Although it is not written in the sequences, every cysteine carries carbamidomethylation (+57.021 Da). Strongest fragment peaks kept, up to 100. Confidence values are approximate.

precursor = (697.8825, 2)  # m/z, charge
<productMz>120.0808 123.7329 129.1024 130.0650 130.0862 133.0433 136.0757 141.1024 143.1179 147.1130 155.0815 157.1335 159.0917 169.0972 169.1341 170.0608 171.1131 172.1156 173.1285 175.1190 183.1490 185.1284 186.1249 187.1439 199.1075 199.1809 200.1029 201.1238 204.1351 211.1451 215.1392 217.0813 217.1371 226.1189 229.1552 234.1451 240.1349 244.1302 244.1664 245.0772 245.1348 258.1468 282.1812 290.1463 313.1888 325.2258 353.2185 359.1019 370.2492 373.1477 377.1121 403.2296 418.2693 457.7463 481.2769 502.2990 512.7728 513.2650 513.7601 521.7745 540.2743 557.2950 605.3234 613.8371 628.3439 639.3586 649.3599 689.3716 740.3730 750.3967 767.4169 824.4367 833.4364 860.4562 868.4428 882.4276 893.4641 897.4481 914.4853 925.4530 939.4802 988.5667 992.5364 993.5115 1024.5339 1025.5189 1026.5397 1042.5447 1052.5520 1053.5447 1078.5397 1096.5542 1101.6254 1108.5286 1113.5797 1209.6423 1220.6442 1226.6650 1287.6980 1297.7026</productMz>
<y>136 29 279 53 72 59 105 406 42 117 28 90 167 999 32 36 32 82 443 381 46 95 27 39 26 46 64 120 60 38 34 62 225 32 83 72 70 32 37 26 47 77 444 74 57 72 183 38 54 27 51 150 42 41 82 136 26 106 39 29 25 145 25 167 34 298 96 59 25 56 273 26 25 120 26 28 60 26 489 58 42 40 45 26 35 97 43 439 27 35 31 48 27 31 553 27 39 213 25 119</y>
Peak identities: y1 +R = 175.12, y2 +D = 290.15, y3 +L = 403.23, y4 +V = 502.30, y5 +H = 639.36, y6 +Q = 767.42, y7 +F = 914.49, y7^2 = 457.75, y8 +Q = 1042.54, y8^2 = 521.77, y9 +A = 1113.58, y9^2 = 557.30, y10 +L = 1226.67, y10^2 = 613.84, y11 +A = 1297.70, y11^2 = 649.36, b2 +PA = 169.10, b3 +L = 282.18, b4 +A = 353.22, b5 +Q = 481.28, b6 +F = 628.34, b8 +QH = 893.46, b9 +V = 992.54, b11 +LD = 1220.64, y6-NH3 = 750.40, y8-H2O = 1024.53, y8-NH3 = 1025.52, y8-H2O^2 = 512.77, y8-NH3^2 = 513.27, y9-NH3 = 1096.55, y10-NH3 = 1209.64, y10-NH3^2 = 605.32, a2 = 141.10, a4 = 325.23, p-NH3^2 = 689.37, AL-CO internal = 157.13, AL internal = 185.13, AQ internal = 200.10, LAQ internal = 313.19, immonium F = 120.08
Peptide matches:
1. PALAQFQHVLDR: almost certain
Mods: none | Molecular formula: C63H99N19O17 | Monoisotopic mass: 1393.7466 Da | Mass error: +2.7 ppm | Explained intensity: 65% | Cleavages seen: 11 of 11 | Peptide ends: one end was not made by the enzyme | Residues the ladder does not order: none

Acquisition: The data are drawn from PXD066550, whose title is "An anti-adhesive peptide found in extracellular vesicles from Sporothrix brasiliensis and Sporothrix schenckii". Source species: Sporothrix sp. Cleaved with trypsin. Instrument: Orbitrap Exploris 480 (fragmentation by HCD).